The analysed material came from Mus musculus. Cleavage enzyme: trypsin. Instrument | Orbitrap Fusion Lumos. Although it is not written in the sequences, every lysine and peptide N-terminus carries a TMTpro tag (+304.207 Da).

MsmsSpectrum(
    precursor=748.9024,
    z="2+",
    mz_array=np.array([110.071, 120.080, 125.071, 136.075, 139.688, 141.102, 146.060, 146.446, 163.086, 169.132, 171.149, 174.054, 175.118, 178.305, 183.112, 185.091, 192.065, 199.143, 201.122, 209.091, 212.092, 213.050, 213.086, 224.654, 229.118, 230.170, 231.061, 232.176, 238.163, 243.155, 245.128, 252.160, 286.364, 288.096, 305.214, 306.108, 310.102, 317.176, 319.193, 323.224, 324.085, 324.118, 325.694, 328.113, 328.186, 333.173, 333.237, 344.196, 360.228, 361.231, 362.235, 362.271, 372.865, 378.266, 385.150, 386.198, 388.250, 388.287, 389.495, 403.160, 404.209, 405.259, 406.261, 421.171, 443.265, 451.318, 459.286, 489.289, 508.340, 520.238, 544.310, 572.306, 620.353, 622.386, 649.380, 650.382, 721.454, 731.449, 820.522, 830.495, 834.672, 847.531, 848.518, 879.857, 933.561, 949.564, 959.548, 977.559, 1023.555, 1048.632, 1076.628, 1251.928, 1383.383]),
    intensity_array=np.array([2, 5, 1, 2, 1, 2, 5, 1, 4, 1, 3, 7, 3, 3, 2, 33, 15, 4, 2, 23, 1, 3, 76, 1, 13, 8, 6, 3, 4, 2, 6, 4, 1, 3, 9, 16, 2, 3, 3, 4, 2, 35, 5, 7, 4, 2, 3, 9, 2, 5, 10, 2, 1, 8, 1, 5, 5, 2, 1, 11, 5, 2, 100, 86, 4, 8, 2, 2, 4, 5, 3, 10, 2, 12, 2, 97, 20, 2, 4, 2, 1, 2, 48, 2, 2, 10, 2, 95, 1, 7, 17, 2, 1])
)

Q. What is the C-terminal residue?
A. That is tryptophan (W).

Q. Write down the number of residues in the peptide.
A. 10 amino acid residues.

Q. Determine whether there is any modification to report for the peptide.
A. Yes. Present: oxidation to kynurenine on W10.

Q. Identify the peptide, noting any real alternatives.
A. TPFVVEVPDW[+3.9949] (0.90)

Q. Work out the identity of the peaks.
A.
- Imm-F, 120.08
- internal VV-CO, 171.15
- internal PD-CO, 185.09
- internal VV, 199.14
- internal VE-CO, 201.12
- y1, 209.09
- internal PD, 213.09
- internal VE, 229.12
- internal PF, 245.13
- cleaved tag, 305.21
- y2-H2O, 306.11
- y2, 324.12
- internal VVE, 328.19
- internal PFV, 344.20
- a1, 378.27
- y3-H2O, 403.16
- b1, 406.26
- y3, 421.17
- internal PFVV, 443.27
- y4, 520.24
- internal PFVVE, 572.31
- a3, 622.39
- b3, 650.38
- a5, 820.52
- b5, 848.52
- a6, 949.56
- b6-H2O, 959.55
- b6, 977.56
- a7, 1048.63
- b7, 1076.63

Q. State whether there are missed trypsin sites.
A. No site was missed.

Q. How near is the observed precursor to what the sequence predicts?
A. With a calculated m/z of 748.9014, the error comes to +1.3 ppm.